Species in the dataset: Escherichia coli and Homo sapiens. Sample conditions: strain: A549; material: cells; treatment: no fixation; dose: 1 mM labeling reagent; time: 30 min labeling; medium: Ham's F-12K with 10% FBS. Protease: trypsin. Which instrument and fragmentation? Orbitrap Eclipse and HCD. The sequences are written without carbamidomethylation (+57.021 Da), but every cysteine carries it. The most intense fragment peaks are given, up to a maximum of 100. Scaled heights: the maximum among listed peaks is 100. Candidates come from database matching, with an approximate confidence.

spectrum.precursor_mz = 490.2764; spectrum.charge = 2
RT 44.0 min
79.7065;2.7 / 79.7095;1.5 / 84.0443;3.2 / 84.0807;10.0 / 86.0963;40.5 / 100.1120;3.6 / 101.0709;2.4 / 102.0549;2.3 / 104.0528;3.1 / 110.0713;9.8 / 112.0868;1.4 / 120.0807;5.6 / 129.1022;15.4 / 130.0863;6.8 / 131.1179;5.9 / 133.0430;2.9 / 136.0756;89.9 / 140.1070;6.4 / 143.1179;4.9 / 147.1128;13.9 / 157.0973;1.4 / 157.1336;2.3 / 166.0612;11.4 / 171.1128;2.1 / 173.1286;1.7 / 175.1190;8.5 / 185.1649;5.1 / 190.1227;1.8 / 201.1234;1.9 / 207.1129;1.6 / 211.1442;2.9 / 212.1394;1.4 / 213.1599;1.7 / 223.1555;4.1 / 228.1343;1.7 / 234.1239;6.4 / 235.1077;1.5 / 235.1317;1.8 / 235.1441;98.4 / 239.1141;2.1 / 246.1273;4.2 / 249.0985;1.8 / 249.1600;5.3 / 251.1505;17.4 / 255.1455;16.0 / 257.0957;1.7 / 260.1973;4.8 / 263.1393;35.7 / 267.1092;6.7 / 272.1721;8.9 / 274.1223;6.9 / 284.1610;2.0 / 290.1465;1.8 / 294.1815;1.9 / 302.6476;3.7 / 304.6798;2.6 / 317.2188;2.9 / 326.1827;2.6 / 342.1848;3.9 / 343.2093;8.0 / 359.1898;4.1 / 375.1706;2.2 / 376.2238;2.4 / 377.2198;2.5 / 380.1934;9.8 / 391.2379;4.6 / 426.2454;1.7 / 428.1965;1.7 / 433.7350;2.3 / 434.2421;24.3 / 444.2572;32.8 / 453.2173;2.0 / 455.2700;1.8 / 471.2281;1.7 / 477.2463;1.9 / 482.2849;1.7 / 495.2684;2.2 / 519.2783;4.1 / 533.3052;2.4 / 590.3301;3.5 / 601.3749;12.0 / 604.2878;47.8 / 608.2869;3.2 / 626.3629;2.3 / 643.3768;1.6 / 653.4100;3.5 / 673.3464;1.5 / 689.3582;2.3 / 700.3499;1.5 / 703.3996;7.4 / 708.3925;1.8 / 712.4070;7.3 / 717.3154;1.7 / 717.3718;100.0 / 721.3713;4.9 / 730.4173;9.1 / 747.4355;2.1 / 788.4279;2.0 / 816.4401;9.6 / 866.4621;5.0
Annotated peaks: y(1) 147.1128, y(2) 260.1973, y(3) 317.2188, y(5) 519.2783, y(6) 703.3996, y(7) 866.4621, y(7)++ 433.7350, y(1)-H2O 129.1022, y(1)-NH3 130.0863, a(2) 249.1600, imm(K-NH3) 84.0807, imm(L/I) 86.0963, imm(Y) 136.0756
Best candidate: IYK(prop)SDGIK
Reliability: likely, 75%
Observed mass: 978.538 Da